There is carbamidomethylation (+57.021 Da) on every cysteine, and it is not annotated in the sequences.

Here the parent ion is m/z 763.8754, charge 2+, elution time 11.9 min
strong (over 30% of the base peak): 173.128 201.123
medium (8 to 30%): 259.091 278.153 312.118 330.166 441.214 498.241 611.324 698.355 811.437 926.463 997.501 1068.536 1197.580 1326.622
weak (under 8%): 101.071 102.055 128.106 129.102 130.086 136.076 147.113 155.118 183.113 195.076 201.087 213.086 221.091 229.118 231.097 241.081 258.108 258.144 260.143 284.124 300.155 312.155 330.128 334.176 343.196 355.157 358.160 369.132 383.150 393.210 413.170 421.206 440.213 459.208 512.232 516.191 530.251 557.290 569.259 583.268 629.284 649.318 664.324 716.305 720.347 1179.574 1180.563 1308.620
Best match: TVEEAADLSLGYMK
Match probability: 0.99
Runners-up: none
Elemental formula: C66H107N15O24S
Theoretical neutral mass: 1525.7334 Da
Bonds covered: 12 of 13
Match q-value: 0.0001
Measured neutral mass: 1525.736 Da
Order not shown by the fragments: T1-V2
Marked peaks:
  147.113 y1+
  278.153 y2+
  441.214 y3+
  498.241 y4+
  611.324 y5+
  698.355 y6+
  811.437 y7+
  926.463 y8+
  997.501 y9+
  1068.536 y10+
  1197.580 y11+
  1326.622 y12+
  201.123 b2+
  330.166 b3+
  459.208 b4+
  716.305 b7+
  129.102 y1-H2O+
  130.086 y1-NH3+
  260.143 y2-H2O+
  1179.574 y11-H2O+
  1180.563 y11-NH3+
  1308.620 y12-H2O+
  183.113 b2-H2O+
  312.155 b3-H2O+
  512.232 b5-H2O+
  583.268 b6-H2O+
  173.128 a2+
  201.087 EA internal
  221.091 GY internal
  229.118 VE internal
  231.097 EE-CO internal
  241.081 EE-H2O internal
  258.108 AAD internal
  258.144 SLG internal
  259.091 EE internal
  300.155 ADL internal
  312.118 EEA-H2O internal
  330.128 EEA internal
  334.176 LGY internal
  358.160 VEE internal
  421.206 SLGY internal
  102.055 Imm-E
  136.076 Imm-Y

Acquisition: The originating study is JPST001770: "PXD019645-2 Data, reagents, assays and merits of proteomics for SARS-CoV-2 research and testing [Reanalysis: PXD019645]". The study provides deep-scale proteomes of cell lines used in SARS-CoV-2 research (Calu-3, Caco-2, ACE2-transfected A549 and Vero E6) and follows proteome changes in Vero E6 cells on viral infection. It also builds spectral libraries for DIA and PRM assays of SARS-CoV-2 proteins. Cleaved with trypsin. Spectra from Orbitrap Fusion Lumos.